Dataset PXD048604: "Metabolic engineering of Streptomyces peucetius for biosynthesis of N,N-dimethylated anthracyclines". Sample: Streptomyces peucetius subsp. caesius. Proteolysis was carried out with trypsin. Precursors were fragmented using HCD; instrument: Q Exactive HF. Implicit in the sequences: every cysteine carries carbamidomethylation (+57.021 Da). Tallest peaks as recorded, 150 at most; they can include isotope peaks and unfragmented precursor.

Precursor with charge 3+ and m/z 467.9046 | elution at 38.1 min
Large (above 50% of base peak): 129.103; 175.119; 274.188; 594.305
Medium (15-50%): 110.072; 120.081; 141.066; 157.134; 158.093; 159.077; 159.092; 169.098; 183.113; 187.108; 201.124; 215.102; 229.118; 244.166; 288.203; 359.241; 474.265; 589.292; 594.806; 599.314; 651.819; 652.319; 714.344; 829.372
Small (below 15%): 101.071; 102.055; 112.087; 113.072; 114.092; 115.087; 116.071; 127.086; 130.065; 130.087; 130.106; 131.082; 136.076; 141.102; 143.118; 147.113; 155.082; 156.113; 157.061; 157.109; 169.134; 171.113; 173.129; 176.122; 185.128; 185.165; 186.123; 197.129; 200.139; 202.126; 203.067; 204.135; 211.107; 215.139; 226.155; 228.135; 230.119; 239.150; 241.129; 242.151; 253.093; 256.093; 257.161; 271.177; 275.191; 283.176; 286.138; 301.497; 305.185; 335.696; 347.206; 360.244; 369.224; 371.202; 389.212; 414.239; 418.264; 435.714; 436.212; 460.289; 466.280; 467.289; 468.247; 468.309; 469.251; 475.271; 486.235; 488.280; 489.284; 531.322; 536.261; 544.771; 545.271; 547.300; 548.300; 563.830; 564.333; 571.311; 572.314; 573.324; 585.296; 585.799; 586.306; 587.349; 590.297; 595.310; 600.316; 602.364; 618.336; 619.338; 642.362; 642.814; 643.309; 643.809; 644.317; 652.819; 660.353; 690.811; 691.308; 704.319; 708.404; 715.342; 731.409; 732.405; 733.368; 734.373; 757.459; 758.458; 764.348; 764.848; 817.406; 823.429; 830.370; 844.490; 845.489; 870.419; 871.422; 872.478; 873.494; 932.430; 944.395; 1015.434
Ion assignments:
175.119 → y1 +R
288.203 → y2 +L
359.241 → y3 +A
474.265 → y4 +D
589.292 → y5 +D
704.319 → y6 +D
817.406 → y7 +L
932.430 → y8 +D
544.771 → y9^2+ +R
594.305 → y10^2+ +V
651.819 → y11^2+ +D
215.102 → b2 +VD
585.296 → b5 +VRD
157.109 → y1-H2O
158.093 → y1-NH3
271.177 → y2-NH3
536.261 → y9-NH3^2+
642.814 → y11-H2O^2+
643.309 → y11-NH3^2+
187.108 → a2
371.202 → internal DVR
112.087 → immonium R-NH3
176.122 → y1 13C
360.244 → y3 13C
475.271 → y4 13C
545.271 → y9^2+ 13C
590.297 → y5 13C
594.806 → y10^2+ 13C
595.310 → y10^2+ 13C2
643.809 → y11-NH3^2+ 13C
652.319 → y11^2+ 13C
652.819 → y11^2+ 13C2
Shortlist:
1. VDVRDLDDDALR, probability 0.99
Calculated monoisotopic mass: 1400.6896 Da | Mass error: +1.7 ppm | Matched intensity: 33% | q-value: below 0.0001 | Neutral mass: 1400.692 Da | Order not fixed by the main ion series: none